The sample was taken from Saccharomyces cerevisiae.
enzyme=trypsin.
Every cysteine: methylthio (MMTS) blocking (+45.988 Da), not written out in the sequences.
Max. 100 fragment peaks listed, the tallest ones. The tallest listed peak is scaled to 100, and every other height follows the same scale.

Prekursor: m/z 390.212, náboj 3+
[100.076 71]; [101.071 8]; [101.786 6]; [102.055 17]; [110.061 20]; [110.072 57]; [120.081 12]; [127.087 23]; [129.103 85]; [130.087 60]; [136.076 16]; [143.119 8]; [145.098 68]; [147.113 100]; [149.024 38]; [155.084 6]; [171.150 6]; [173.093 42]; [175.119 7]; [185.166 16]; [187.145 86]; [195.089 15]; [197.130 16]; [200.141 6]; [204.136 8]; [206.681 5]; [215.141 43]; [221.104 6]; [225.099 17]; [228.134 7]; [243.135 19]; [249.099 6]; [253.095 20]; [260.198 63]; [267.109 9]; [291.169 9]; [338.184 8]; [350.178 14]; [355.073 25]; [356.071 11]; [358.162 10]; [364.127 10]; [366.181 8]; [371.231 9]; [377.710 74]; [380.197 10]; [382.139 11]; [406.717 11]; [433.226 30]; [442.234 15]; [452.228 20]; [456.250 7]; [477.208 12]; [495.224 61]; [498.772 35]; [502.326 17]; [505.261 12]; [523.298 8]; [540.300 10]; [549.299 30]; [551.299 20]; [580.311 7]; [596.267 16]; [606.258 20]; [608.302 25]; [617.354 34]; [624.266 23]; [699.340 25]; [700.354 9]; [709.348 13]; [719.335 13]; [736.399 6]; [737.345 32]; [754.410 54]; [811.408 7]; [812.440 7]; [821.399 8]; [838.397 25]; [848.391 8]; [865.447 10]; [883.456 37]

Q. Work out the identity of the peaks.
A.
y1 +K: 147.113
y2 +I: 260.198
y4 +LE: 502.326
y5 +D: 617.354
y6 +H: 754.410
y6++: 377.710
y7 +E: 883.456
y7++: 442.234
y8++ +L: 498.772
y9++ +T: 549.299
b2 +AT: 173.093
y1-H2O: 129.103
y1-NH3: 130.087
y3-H2O: 371.231
y6-H2O: 736.399
y7-H2O: 865.447
y7-H2O++: 433.226
b2-H2O: 155.084
a2: 145.098
int. TL-CO: 187.145
int. TL-H2O: 197.130
int. TL: 215.141
int. HD-CO: 225.099
int. LE: 243.135
int. EH-H2O: 249.099
int. HD: 253.095
int. EH: 267.109
int. DLE: 358.162
int. EHD-H2O: 364.127
int. HDL: 366.181
int. LEH: 380.197
int. EHD: 382.139
int. LEHD: 495.224
imm E: 102.055
imm H: 110.072

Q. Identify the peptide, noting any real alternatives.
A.
* ATLEHDLEIK - 0.99

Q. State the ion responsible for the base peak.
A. What appears at m/z 147.113 is y1, namely the last residue (K), charge 1+.